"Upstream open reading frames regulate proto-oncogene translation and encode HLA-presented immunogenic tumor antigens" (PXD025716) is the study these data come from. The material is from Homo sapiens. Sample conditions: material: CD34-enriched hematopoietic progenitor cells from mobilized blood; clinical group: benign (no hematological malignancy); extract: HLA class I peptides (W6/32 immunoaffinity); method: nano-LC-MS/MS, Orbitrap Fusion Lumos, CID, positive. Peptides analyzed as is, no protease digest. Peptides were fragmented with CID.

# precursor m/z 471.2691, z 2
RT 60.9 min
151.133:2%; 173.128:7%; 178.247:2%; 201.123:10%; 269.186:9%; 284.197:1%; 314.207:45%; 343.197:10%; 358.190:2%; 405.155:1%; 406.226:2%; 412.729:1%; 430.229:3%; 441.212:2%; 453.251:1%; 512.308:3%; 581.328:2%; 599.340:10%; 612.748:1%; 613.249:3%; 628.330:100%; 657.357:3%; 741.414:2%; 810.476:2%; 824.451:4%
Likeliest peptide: SLIPTSPQV (prob. 0.99)
Monoisotopic mass: 940.5229 Da
Error: +0.7 ppm
Matched intensity: 86%
Bonds covered: 5 of 8
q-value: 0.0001
Precursor neutral mass: 940.524 Da
Order not shown by the fragments: S1-L2, P4-T5, P7-Q8
Labelled peaks: y6 = 628.33; b3 = 314.21; b2 = 201.12; y3 = 343.20; b6 = 599.34; a2 = 173.13; b8 = 824.45; y4 = 430.23; b5 = 512.31; y7 = 741.41; b6-H2O = 581.33